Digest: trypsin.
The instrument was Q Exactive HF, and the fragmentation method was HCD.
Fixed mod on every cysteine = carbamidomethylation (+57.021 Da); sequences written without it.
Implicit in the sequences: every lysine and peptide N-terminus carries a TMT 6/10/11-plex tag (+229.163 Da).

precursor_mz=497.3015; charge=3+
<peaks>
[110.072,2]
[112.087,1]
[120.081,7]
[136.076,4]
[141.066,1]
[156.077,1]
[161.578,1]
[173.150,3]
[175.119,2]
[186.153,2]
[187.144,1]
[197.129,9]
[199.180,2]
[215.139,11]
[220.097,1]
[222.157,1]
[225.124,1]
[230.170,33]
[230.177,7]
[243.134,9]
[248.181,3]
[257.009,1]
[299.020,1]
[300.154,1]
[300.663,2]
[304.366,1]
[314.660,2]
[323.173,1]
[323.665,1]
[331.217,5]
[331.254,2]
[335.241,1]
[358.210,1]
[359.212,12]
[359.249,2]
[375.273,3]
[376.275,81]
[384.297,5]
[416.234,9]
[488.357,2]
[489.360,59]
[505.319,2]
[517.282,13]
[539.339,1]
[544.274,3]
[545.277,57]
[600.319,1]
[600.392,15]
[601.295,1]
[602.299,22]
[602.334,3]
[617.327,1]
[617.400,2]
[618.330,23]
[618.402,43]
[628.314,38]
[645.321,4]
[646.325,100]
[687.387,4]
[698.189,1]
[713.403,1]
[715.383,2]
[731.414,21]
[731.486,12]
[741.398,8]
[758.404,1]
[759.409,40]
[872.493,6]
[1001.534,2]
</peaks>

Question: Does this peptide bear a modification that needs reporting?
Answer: Modifications to report: none.

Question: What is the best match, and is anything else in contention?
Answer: EGETIIELK, very high, 99%

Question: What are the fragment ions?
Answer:
ion	m/z
y1 +K	376.275
y2 +L	489.360
y3 +E	618.402
y4 +I	731.486
b1 +E	359.212
b2 +G	416.234
b3 +E	545.277
b4 +T	646.325
b5 +I	759.409
b6 +I	872.493
b7 +E	1001.534
y1-NH3	359.249
y3-H2O	600.392
b4-H2O	628.314
b5-H2O	741.398
a1	331.217
a3	517.282
a4	618.330
a5	731.414
internal-TI-CO	187.144
internal-TI-H2O	197.129
internal-TI	215.139
internal-IE-H2O	225.124
internal-IE	243.134
intact tag	230.170

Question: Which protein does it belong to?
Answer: Leukocyte surface antigen CD47 (CD47, Q08722), residues 122 to 130.